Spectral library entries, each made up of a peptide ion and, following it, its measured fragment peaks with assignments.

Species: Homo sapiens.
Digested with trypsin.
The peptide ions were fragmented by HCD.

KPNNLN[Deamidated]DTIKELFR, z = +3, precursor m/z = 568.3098
mz:114.5958 int:2
mz:120.0805 int:16 immonium F
mz:129.1023 int:46
mz:139.6982 int:3
mz:139.7914 int:3
mz:140.2654 int:2
mz:144.9829 int:2
mz:158.0924 int:3 y1-NH3
mz:159.9986 int:3
mz:173.1284 int:4
mz:175.1187 int:25 y1
mz:187.0932 int:4
mz:187.1436 int:5
mz:201.9640 int:3
mz:212.1028 int:7 internal-PN
mz:231.0602 int:5 internal-N[Deamidated]D
mz:314.0970 int:6 internal-N[Deamidated]DT-H2O
mz:319.1400 int:20
mz:322.1874 int:9 y2
mz:326.1468 int:9 internal-PNN
mz:332.1077 int:8 internal-N[Deamidated]DT
mz:338.1952 int:6 y5-NH3++
mz:346.7066 int:20 y5++
mz:435.2688 int:37 y3
mz:453.7726 int:21 y7++
mz:476.2614 int:10
mz:505.2649 int:4
mz:511.2863 int:26 y8++
mz:520.2780 int:5
mz:524.1167 int:5
mz:525.6103 int:6 y13+++
mz:562.6387 int:14 p-NH3+++
mz:562.9675 int:23
mz:564.3153 int:76 y4
mz:591.2869 int:19
mz:682.3535 int:16 b6
mz:692.4084 int:100 y5
mz:704.3669 int:18
mz:739.3783 int:7 y12++
mz:787.9058 int:25 y13++
mz:788.4171 int:28
mz:797.3817 int:9 b7
mz:805.4891 int:20 y6
mz:817.4581 int:5
mz:818.4536 int:6
mz:881.3993 int:6 b8-NH3
mz:898.4310 int:21 b8
mz:906.5392 int:7 y7
mz:1109.8224 int:6
mz:1136.6075 int:16 y9
Estimated probability: 85%
Other possibilities: KPNN[Deamidated]LNDTIKELFR (5%); KPN[Deamidated]NLNDTIKELFR (5%)

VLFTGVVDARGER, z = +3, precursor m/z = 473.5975
mz:102.0554 int:3 immonium E
mz:110.0715 int:7
mz:112.0871 int:4 immonium R-NH3
mz:120.0809 int:33 immonium F
mz:129.1025 int:9
mz:136.0757 int:12
mz:159.0920 int:4
mz:171.1491 int:16 internal-VV-CO
mz:175.1189 int:20 y1
mz:176.1074 int:6
mz:185.1648 int:62 a2
mz:197.1286 int:5
mz:199.1437 int:6 internal-VV
mz:207.1126 int:19
mz:213.1597 int:23 b2
mz:215.1759 int:4
mz:221.1286 int:9 internal-FT-CO
mz:233.1650 int:5
mz:244.1550 int:4
mz:249.1233 int:7 internal-FT
mz:258.1448 int:3 internal-TGV
mz:263.1610 int:7
mz:272.1727 int:4
mz:288.1331 int:5
mz:294.6640 int:39 y5++
mz:303.1768 int:3
mz:356.6850 int:17
mz:361.1831 int:4 y3
mz:377.2197 int:3
mz:379.2777 int:3
mz:385.2563 int:4
mz:401.7140 int:4 y7++
mz:428.2616 int:11
mz:457.2909 int:5
mz:479.7563 int:25 y9++
mz:489.2419 int:7
mz:498.3031 int:10
mz:500.2842 int:6 b5-H2O
mz:525.3138 int:16
mz:530.2803 int:39 y10++
mz:560.2789 int:4
mz:571.2936 int:5 y5-NH3
mz:586.3292 int:7
mz:588.3196 int:8 y5
mz:594.8112 int:10 y11-H2O++
mz:603.8149 int:100 y11++
mz:611.3891 int:7
mz:615.3093 int:9
mz:633.3618 int:7
mz:647.3085 int:8
mz:660.3563 int:19 y12++
mz:686.3217 int:7 y6-NH3
mz:712.3622 int:18
mz:747.4031 int:12
mz:772.4098 int:4
mz:776.4405 int:4
mz:785.3893 int:9 y7-NH3
mz:794.4547 int:8
mz:802.4106 int:3 y7
mz:846.4676 int:3
mz:865.5223 int:5
mz:893.5341 int:5
mz:941.4775 int:8 y9-NH3
mz:1032.5052 int:4
Estimated probability: 99%

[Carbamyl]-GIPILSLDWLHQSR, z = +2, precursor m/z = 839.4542
mz:120.0809 int:43
mz:129.1023 int:21
mz:130.0862 int:8
mz:136.0758 int:25
mz:143.1177 int:8
mz:147.1126 int:14
mz:173.1284 int:23 internal-LS-CO
mz:175.1190 int:33 y1
mz:183.1491 int:92 internal-IP-CO
mz:185.1646 int:13
mz:186.1231 int:8 a2
mz:187.1439 int:12
mz:199.0711 int:12
mz:199.1807 int:14 internal-IL-CO
mz:201.1233 int:29 internal-LS
mz:211.1439 int:90 internal-IP
mz:213.1596 int:8
mz:214.1185 int:21 b2
mz:215.1385 int:12
mz:216.0978 int:8 internal-QS
mz:217.0820 int:14
mz:227.1750 int:9 internal-IL
mz:228.1339 int:9
mz:254.1496 int:15
mz:262.1511 int:14 y2
mz:311.1714 int:40 b3
mz:312.1520 int:16
mz:324.2273 int:32 internal-IPI
mz:330.1663 int:11
mz:358.2119 int:9
mz:390.2096 int:23 y3
mz:393.2496 int:20
mz:411.2622 int:14 internal-PILS
mz:424.2567 int:20 b4
mz:527.2680 int:49 y4
mz:591.3104 int:13
mz:627.8326 int:22 y10++
mz:639.3737 int:14 internal-PILSLD
mz:640.3545 int:28 y5
mz:704.3948 int:14
mz:708.3849 int:9
mz:724.3884 int:9 y12-NH3++
mz:732.9015 int:56 y12++
mz:808.4427 int:12
mz:826.4320 int:67 y6
mz:841.4517 int:23
mz:887.4828 int:9
mz:930.9938 int:13
mz:936.5436 int:12
mz:941.4580 int:54 y7
mz:954.5431 int:11
mz:987.5457 int:8
mz:1054.5406 int:36 y8
mz:1101.6055 int:26
mz:1124.5509 int:8 y9-NH3
mz:1141.5740 int:100 y9
mz:1162.6340 int:31
mz:1200.6753 int:13
mz:1205.6575 int:8
mz:1206.6698 int:8
mz:1254.6573 int:63 y10
mz:1367.7440 int:12 y11
mz:1415.7637 int:14
mz:1464.7963 int:29 y12
Estimated probability: 99%